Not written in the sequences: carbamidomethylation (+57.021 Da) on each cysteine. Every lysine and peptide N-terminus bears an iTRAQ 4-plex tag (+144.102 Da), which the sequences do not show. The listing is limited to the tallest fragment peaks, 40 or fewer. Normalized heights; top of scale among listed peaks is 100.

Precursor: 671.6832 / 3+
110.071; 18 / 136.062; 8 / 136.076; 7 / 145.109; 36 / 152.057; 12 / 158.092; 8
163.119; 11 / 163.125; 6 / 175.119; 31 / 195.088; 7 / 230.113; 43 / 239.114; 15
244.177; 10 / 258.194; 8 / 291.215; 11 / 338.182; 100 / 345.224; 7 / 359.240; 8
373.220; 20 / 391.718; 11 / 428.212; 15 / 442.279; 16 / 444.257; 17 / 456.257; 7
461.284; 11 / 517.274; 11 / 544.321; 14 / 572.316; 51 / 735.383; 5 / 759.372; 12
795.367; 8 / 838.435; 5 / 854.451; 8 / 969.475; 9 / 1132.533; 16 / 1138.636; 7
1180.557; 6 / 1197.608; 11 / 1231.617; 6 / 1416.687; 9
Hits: {"ITHTGQVYDEKDYR": "99%"}
Mods: only the fixed ones | Elemental formula: C83[13C]6H137N23[15N]2O28 | Calculated mass: 2012.0207 Da | Mass error: +3.5 ppm | Matched intensity: 51% | Source protein: NADH dehydrogenase [ubiquinone] iron-sulfur protein 6, mitochondrial (Ndufs6, P52503) | Position in protein: 31-44 | Organism: Mus musculus | Stretches of unproven order: G5-Q6, E10-D12
Assignments: 110.071 is Imm-H | 136.076 is Imm-Y | 145.109 is whole tag | 158.092 is y1-NH3 | 175.119 is y1 | 239.114 is int. TH | 258.194 is b1 | 338.182 is y2 | 359.240 is b2 | 391.718 is b6^2+ | 517.274 is int. DEK | 759.372 is y11^2+ | 838.435 is b12^2+ | 854.451 is y5 | 969.475 is y6 | 1132.533 is y7 | 1231.617 is y8 | 1416.687 is y10

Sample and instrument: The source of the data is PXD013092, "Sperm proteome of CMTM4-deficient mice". Organism(s): Mus musculus. Conditions of this sample: material: sperm; itraq mix: Cmtm4 knockout and wild type. Digestion was done with trypsin. What were the spectra measured on? Q Exactive.